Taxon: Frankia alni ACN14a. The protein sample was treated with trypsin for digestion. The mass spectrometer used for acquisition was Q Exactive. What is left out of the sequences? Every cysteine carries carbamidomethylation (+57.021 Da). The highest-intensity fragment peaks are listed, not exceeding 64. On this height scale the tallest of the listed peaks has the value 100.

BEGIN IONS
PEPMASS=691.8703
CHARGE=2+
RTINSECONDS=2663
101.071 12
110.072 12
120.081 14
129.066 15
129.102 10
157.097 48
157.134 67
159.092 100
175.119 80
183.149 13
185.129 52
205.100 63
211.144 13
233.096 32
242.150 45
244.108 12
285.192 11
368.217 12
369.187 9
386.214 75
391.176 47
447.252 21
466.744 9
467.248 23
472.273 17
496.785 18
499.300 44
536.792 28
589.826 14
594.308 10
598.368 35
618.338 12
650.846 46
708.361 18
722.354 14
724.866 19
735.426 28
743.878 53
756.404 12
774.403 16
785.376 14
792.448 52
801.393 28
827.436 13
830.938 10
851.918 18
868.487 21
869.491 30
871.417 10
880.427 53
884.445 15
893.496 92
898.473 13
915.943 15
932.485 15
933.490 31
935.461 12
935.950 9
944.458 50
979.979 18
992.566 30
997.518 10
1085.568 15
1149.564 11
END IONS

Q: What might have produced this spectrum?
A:
1. FGWVTGHVLPGGR (confidence 99%)

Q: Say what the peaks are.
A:
110.072  immonium H
120.081  immonium F
159.092  immonium W
175.119  y1
183.149  int LP-CO
205.100  b2
211.144  int LP
244.108  int GW
368.217  y7^2
369.187  y4-NH3
386.214  y4
391.176  b3
447.252  y9^2
496.785  y10^2
499.300  y5
589.826  y11^2
598.368  y6
618.338  y12^2
735.426  y7
785.376  b7
792.448  y8
884.445  b8
893.496  y9
992.566  y10
997.518  b9

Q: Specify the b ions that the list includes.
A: b2, b3, b7, b8 and b9.

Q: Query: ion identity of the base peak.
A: The annotation at m/z 159.092 is immonium W, which stands for the immonium ion of tryptophan.

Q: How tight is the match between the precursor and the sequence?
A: Error in ppm: +0.4 (calculated m/z 691.8700).

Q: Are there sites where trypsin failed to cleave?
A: Missed cleavages: none.